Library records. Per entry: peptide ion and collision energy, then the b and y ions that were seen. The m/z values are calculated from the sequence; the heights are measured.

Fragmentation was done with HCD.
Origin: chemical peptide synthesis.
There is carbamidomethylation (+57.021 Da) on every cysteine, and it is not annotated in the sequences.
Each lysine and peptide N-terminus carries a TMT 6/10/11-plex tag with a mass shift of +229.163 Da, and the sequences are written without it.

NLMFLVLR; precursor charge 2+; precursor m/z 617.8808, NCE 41
175.119	91	y1
288.203	10	y2
344.213	40	b1
387.271	6	y3
457.297	39	b2
500.355	7	y4
588.338	76	b3
647.424	9	y5
735.406	100	b4
778.464	16	y6
848.490	65	b5
891.548	16	y7
947.559	15	b6

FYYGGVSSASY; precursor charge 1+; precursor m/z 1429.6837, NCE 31
269.113	3	y2
377.239	62	b1
540.302	87	b2
703.365	65	b3
760.387	43	b4
817.408	100	b5
890.389	2	y9
916.477	72	b6
1003.509	49	b7
1053.452	2	y10
1090.541	39	b8
1161.578	30	b9
1248.610	22	b10

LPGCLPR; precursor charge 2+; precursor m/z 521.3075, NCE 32
175.119	9	y1
272.172	7	y2
343.254	57	b1
350.184	4	y6++
385.256	2	y3
497.328	2	b3
602.308	3	y5
657.359	19	b4
699.361	100	y6
770.443	23	b5
867.496	2	b6

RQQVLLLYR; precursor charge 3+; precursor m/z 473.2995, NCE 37
175.119	69	y1
193.639	12	b1++
257.669	15	b2++
321.698	23	b3++
338.182	19	y2
371.232	26	b4++
386.271	8	b1
427.774	78	b5++
451.266	41	y3
484.316	100	b6++
514.330	27	b2
540.858	41	b7++
564.350	69	y4
622.390	10	b8++
642.388	5	b3
677.434	64	y5
741.457	5	b4
776.503	15	y6
854.541	10	b5
904.561	7	y7
967.625	12	b6
1032.620	6	y8
1080.709	3	b7

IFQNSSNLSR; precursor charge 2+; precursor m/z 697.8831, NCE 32
175.119	50	y1
343.254	80	b1
490.323	30	b2
618.381	30	b3
663.342	10	y6
732.424	20	b4
777.385	20	y7
819.456	20	b5
905.444	30	y8
1020.531	40	b7
1052.512	100	y9
1133.615	20	b8
1220.647	20	b9

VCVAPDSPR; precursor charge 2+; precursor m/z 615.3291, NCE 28
175.119	7	y1
272.172	5	y2
329.239	15	b1
359.204	100	y3
489.269	4	b2
571.283	2	y5
588.338	3	b3
642.321	2	y6
659.375	6	b4
871.455	21	b6
901.420	4	y8
958.487	2	b7

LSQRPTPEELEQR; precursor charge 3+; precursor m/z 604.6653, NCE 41
175.119	64	y1
273.156	1	y4++
303.178	100	y2
343.254	32	b1
357.727	24	b4++
406.253	1	b5++
430.286	30	b2
432.220	7	y3
450.725	8	y7++
456.777	9	b6++
545.304	21	y4
558.345	18	b3
569.825	26	b8++
627.826	1	y10++
634.346	55	b9++
674.347	17	y5
690.888	12	b10++
714.446	2	b4
735.371	5	y12++
755.409	14	b11++
803.389	10	y6
819.438	5	b12++
900.442	33	y7
1001.490	3	y8
1098.543	24	y9
1138.642	1	b8
1267.684	3	b9

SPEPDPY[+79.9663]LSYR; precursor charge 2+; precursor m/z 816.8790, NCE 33
175.119	16	y1
317.202	59	b1
338.182	6	y2
414.255	1	b2
425.214	6	y3
439.694	2	y6++
538.298	3	y4
543.298	30	b3
545.734	4	y8++
658.782	1	y10++
755.377	91	b5
878.381	100	y6
1090.460	12	y8
1095.460	2	b7
1208.544	1	b8
1316.556	10	y10
1458.639	1	b10

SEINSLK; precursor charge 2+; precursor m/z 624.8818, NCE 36
317.202	39	b1
376.276	96	y1
446.245	100	b2
489.360	25	y2
559.329	42	b3
576.392	40	y3
673.372	44	b4
690.435	82	y4
760.404	51	b5
803.519	44	y5
873.488	43	b6
932.561	40	y6

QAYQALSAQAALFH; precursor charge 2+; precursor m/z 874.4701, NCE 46
156.077	100	y1
303.145	15	y2
358.229	39	b1
416.229	1	y3
429.266	45	b2
487.266	3	y4
592.329	39	b3
720.388	53	b4
791.425	53	b5
904.509	13	b6
991.541	7	b7
1062.578	3	b8
1190.637	2	b9

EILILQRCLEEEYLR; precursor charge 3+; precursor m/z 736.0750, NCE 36
175.119	78	y1
288.203	7	y2
359.213	28	b1
451.266	31	y3
472.297	26	b2
548.358	18	b7++
556.258	1	y8++
580.309	23	y4
585.381	59	b3
628.373	7	b8++
634.309	4	y9++
684.915	9	b9++
698.338	4	y10++
698.465	63	b4
709.352	26	y5
749.437	29	b10++
754.880	6	y11++
811.422	5	y12++
811.549	22	b5
813.958	40	b11++
838.394	21	y6
867.964	15	y13++
878.479	100	b12++
924.506	27	y14++
939.608	7	b6
951.478	19	y7
960.011	40	b13++
1016.553	16	b14++
1111.509	29	y8
1755.951	2	b12

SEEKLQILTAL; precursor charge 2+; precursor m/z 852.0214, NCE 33
203.139	3	y2
304.187	3	y3
317.202	3	b1
417.271	1	y4
446.245	4	b2
523.318	8	b5++
575.287	4	b3
587.348	63	b6++
629.403	1	y9++
643.890	85	b7++
700.432	100	b8++
750.956	75	b9++
786.474	39	b10++
932.545	1	b4
1045.629	2	b5
1173.688	3	b6
1257.798	1	y9
1286.772	2	b7
1399.856	1	b8

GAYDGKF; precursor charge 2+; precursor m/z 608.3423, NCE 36
166.086	5	y1
287.192	12	b1
358.229	19	b2
521.292	19	b3
523.344	7	y2
525.803	15	b6++
580.366	78	y3
636.319	100	b4
693.341	6	b5
695.393	20	y4
858.456	18	y5
929.493	14	y6